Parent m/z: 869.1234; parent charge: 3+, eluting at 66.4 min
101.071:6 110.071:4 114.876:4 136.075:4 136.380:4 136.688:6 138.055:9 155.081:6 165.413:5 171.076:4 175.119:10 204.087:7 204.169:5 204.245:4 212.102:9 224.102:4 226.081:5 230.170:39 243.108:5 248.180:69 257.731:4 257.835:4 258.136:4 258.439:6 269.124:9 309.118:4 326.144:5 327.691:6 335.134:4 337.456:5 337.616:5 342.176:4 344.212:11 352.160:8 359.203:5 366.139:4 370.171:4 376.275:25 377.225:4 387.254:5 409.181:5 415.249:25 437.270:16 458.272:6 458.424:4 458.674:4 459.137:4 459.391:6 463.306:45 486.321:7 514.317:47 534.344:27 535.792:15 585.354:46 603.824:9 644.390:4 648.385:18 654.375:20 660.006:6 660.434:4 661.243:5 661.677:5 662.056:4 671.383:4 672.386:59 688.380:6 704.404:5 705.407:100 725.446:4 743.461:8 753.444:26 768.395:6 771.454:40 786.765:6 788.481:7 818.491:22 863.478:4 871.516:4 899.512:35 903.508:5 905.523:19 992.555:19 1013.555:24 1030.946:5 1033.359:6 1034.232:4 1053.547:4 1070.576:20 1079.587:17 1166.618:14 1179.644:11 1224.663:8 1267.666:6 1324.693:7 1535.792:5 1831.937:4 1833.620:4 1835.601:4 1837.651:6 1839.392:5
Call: (+229.16)-NAVASVQNGPGGGTSSSSIGNASK(+229.16)
Chance of being right: 0.99
Calculated monoisotopic mass: 2604.3509 Da; Matched intensity: 67%; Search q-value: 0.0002; Protein's organism: Mus musculus; Observed mass: 2604.348 Da
Assigned peaks:
mz,ion
101.07,imm(Q)
155.08,int(GP)
212.10,int(GPG)
230.17,tag ion
243.11,int(QN)
269.12,int(NGP)
326.14,int(NGPG)
342.18,int(VQN)
344.21,b1
370.17,int(PGGGT)
376.28,y1
387.25,a2
415.25,b2
463.31,y2
486.32,a3
514.32,b3
534.34,y3
585.35,b4
644.39,a5
648.39,y4
654.38,b5-H2O
672.39,b5
688.38,y5-NH3
705.41,y5
743.46,a6
753.44,b6-H2O
768.40,y15++
771.45,b6
818.49,y6
871.52,a7
899.51,b7
905.52,y7
992.56,y8
1013.56,b8
1053.55,b9-NH3
1070.58,b9
1079.59,y9
1166.62,y10
1267.67,y11
1324.69,y12
1535.79,y15

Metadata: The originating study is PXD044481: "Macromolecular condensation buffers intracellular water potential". Sample from Mus musculus. Sample conditions: material: primary lung fibroblasts; tmt channels: control, hypoosmotic, hyperosmotic, low temperature, high temperature (duplicates) mixed in one run. Protein digestion was performed with trypsin. Acquisition details: instrument Q Exactive, fragmentation HCD.